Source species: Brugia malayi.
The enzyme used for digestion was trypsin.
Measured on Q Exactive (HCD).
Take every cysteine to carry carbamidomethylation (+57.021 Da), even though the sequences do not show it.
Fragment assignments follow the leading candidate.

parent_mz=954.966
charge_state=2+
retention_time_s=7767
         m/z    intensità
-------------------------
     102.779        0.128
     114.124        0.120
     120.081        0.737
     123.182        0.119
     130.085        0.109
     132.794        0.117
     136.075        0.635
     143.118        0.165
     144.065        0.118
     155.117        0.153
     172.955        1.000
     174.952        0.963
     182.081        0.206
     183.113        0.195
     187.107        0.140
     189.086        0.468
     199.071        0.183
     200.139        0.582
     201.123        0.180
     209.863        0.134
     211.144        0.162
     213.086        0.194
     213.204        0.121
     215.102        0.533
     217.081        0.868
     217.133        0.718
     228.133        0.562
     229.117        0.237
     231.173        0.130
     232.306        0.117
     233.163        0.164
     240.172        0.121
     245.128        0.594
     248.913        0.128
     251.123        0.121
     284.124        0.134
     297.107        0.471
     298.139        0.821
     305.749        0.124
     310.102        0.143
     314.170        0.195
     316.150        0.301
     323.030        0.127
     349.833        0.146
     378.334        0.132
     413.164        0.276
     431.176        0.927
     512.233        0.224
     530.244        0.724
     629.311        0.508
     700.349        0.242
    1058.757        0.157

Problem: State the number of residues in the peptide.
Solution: Length: 17 residues.

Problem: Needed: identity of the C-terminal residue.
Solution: Y, tyrosine.

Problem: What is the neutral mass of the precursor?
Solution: Mass (neutral) 1907.917 Da, computed as (m/z − 1.00728) × 2.

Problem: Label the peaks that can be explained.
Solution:
120.081,imm F
136.075,imm Y
182.081,y1
183.113,TV-H2O internal
187.107,VD-CO internal
189.086,a2
199.071,b2-H2O
200.139,IN-CO internal
201.123,TV internal
213.086,DP internal
215.102,VD internal
217.081,b2
217.133,PF-CO internal
228.133,IN internal
229.117,ID internal
245.128,PF internal
297.107,y2
298.139,b3-H2O
314.170,VDV internal
316.150,b3
413.164,b4-H2O
431.176,b4
512.233,b5-H2O
530.244,b5
629.311,b6
700.349,b7

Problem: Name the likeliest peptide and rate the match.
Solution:
1) DTVDVVAVNDPFINIDY | 99%

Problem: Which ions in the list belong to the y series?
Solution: y1 and y2.

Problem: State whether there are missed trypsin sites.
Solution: Missed sites: 0.

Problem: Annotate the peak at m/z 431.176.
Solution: m/z 431.176 = b4; the first 4 residues (DTVD), charge 1+.